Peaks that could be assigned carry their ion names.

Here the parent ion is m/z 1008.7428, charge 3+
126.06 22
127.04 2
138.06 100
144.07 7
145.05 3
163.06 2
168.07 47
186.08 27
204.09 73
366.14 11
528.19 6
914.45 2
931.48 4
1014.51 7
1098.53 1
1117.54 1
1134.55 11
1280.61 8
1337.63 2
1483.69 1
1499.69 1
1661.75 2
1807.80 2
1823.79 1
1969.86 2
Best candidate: no confident match
Precursor neutral mass: 3023.207 Da

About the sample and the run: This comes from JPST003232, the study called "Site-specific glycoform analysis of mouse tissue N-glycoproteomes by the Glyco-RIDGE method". The sample analysed here came from Mus musculus. Experimental condition: material: pancreas. The protease used was trypsin. Instrument for these spectra: LTQ Orbitrap Velos.